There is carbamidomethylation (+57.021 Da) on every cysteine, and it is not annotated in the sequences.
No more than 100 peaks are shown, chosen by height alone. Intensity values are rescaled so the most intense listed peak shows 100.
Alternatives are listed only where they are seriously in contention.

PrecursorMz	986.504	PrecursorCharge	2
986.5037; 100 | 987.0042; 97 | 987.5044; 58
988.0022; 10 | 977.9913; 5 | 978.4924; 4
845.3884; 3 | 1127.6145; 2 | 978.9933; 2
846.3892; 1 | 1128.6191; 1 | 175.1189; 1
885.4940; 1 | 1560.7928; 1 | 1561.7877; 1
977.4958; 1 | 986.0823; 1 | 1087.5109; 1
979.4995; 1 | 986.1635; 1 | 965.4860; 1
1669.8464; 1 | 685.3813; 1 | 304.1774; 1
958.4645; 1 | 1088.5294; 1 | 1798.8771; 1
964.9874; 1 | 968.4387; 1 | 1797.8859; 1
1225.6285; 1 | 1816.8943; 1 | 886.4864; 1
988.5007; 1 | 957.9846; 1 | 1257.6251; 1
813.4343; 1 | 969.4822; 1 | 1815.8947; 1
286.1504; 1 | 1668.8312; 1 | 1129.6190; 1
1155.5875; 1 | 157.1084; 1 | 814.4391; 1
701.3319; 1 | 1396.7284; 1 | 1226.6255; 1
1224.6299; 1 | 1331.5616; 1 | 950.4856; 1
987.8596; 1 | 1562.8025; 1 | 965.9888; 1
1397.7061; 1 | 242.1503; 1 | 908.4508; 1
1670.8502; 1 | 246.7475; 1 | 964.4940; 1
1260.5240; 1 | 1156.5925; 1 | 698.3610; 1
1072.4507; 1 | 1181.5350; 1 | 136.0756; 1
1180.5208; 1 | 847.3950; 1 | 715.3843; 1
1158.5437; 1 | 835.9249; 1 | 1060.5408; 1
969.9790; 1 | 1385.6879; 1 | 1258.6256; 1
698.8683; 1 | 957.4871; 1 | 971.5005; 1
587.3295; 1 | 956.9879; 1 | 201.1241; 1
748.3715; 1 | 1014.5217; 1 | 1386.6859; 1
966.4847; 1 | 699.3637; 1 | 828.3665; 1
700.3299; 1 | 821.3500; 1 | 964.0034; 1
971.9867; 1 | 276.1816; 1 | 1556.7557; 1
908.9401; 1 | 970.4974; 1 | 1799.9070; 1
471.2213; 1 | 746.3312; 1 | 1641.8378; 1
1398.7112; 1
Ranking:
- RFPSQNDLEAVQGNIQR (99%)
Intensity explained: 96%
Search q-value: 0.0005
Neutral mass: 1970.993 Da
Order taken from the database: P3-D7, G13-N14
Interpreted peaks: 175.1189 [y1], 587.3295 [y5], 715.3843 [y6], 885.4940 [y8], 1014.5217 [y9], 1127.6145 [y10], 1668.8312 [y15], 1815.8947 [y16], 908.4508 [y16++], 304.1774 [b2], 845.3884 [b7], 958.4645 [b8], 1087.5109 [b9], 1158.5437 [b10], 1257.6251 [b11], 1385.6879 [b12], 1556.7557 [b14], 1669.8464 [b15], 1797.8859 [b16], 157.1084 [y1-H2O], 286.1504 [y2-NH3], 698.3610 [y6-NH3], 1224.6299 [y11-H2O], 1225.6285 [y11-NH3], 1798.8771 [y16-NH3], 828.3665 [b7-NH3], 471.2213 [b8-NH3++], 276.1816 [a2], 1641.8378 [a15], 977.4958 [precursor-H2O++], 977.9913 [precursor-NH3++], 986.5037 [precursor++], 242.1503 [int IQ], 699.3637 [y6-NH3 isotope], 846.3892 [b7 isotope], 847.3950 [b7 2nd isotope], 978.4924 [precursor-NH3++ isotope], 978.9933 [precursor-NH3++ 2nd isotope], 979.4995 [precursor-NH3++ 3rd isotope], 987.0042 [precursor++ isotope], 987.5044 [precursor++ 2nd isotope], 988.0022 [precursor++ 3rd isotope], 1128.6191 [y10 isotope], 1129.6190 [y10 2nd isotope], 1226.6255 [y11-NH3 isotope], 1258.6256 [b11 isotope], 1386.6859 [b12 isotope], 1670.8502 [b15 isotope], 1816.8943 [y16 isotope]

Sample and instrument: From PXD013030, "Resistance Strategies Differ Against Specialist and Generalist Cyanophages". Experimental condition: organism: Synechococcus; treatment: cyanophage infection. Digestion enzyme: trypsin. How were the spectra acquired? On Q Exactive, using HCD.